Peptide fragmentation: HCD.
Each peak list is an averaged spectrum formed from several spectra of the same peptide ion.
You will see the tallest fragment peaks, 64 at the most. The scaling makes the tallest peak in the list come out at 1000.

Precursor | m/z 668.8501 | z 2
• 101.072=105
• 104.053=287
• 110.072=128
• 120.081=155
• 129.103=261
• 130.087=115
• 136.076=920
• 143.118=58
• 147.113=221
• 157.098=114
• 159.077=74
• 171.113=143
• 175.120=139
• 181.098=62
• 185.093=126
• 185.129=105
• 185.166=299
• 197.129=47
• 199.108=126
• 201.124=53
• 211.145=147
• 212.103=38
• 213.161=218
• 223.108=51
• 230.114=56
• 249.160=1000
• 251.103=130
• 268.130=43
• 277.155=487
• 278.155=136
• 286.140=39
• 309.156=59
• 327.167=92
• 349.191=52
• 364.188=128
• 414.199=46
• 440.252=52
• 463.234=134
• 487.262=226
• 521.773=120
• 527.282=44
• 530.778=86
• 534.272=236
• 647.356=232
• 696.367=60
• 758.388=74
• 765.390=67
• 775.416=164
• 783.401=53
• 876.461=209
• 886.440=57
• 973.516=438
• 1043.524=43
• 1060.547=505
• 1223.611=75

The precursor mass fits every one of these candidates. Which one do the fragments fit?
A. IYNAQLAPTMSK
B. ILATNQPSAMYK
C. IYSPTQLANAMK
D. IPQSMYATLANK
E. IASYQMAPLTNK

Choice C, IYSPTQLANAMK. For the b and y ions, the match counts are 5 for A, 2 for B, 15 for C, 3 for D and 4 for E.

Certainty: 0.99
Peak labels:
a2	249.160
imm Y	136.076
y10	1060.547
b2	277.155
y9	973.516
imm M	104.053
y1-H2O	129.103
y5	534.272
y6	647.356
y9++	487.262
y1	147.113
y8	876.461
y7	775.416
internal PT-CO	171.113
y2	278.155
y4	463.234
internal YS	251.103
b3	364.188
internal PT	199.108
internal SP	185.093
y10-H2O++	521.773
y1-NH3	130.087
internal SP-CO	157.098
imm Q	101.072
internal LA	185.129
internal PTQ	327.167
y10++	530.778
y11	1223.611
y7-NH3	758.388
internal PT-H2O	181.098
internal PTQ-H2O	309.156
internal TQ	230.114
internal PTQL	440.252
y3	349.191
internal YS-CO	223.108
internal SPTQ	414.199
internal SPT-H2O	268.130
y10-NH3	1043.524
internal SPT	286.140
internal TQ-H2O	212.103